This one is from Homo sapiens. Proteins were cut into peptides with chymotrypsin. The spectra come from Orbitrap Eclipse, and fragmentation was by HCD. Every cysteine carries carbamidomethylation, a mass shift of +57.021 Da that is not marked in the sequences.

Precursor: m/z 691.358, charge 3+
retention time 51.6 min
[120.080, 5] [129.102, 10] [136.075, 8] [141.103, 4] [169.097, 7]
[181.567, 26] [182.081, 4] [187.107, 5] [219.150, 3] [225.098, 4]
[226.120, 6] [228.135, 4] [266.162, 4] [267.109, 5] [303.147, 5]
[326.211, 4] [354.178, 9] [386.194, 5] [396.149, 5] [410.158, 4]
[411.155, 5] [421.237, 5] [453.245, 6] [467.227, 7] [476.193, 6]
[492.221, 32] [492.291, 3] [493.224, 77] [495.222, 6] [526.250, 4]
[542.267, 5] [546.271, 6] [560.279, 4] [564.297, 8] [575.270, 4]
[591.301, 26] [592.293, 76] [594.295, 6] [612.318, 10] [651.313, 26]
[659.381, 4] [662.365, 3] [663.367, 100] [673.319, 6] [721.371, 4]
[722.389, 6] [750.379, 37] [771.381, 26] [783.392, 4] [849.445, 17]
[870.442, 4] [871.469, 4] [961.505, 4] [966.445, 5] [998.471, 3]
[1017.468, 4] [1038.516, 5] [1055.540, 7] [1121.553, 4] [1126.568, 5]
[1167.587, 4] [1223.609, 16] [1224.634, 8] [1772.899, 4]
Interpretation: HEEVVGVVPAGQVPQHKDF, 99%
Formula: C93H142N26O28
Calculated monoisotopic mass: 2071.0487 Da
Intensity explained: 30%
Backbone bonds with an ion: 12 of 18
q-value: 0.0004
Organism: Homo sapiens
Order not shown by the fragments: H1-E2, G11-Q12, P14-Q15, H16-F19
Marked peaks: {"546.271": "y4", "771.381": "y6", "386.194": "y6^2", "870.442": "y7", "1055.540": "y9", "1126.568": "y10", "1223.609": "y11", "612.318": "y11^2", "267.109": "b2", "396.149": "b3", "495.222": "b4", "594.295": "b5", "651.313": "b6", "750.379": "b7", "849.445": "b8", "1038.516": "y9-17", "467.227": "a4", "722.389": "a7", "226.120": "int(PAG)", "354.178": "int(PAGQ)", "453.245": "int(QVPQ)", "120.080": "F immonium"}